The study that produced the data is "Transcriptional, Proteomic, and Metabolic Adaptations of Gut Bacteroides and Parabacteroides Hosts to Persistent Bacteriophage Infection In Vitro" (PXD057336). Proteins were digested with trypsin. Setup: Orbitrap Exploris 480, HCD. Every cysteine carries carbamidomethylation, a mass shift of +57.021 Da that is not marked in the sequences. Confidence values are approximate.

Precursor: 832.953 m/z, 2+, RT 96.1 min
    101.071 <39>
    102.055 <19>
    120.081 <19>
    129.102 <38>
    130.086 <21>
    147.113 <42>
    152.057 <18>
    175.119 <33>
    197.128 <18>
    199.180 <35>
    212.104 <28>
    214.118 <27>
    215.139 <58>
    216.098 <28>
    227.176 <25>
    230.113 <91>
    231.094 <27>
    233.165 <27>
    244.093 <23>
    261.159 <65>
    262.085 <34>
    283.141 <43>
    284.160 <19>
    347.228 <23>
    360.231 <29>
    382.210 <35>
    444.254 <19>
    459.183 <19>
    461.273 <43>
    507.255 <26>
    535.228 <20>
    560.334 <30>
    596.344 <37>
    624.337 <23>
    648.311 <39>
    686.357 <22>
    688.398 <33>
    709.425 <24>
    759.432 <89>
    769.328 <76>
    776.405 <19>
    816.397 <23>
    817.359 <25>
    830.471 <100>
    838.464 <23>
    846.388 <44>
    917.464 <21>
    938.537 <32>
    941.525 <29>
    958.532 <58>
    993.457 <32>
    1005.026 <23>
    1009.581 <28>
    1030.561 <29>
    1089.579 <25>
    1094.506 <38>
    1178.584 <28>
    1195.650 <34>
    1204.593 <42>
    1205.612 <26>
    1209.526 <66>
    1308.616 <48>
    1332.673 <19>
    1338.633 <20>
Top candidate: LLDQGEAGD(-h2o)NVGLLLR (very low, 35%)
Observed mass: 1663.891 Da
Peak labels: 101.071 = Imm-Q; 102.055 = Imm-E; 175.119 = y1+; 199.180 = a2+; 227.176 = b2+; 776.405 = y15++; 938.537 = y9+; 1009.581 = y10+; 1094.506 = b11+; 1195.650 = y12+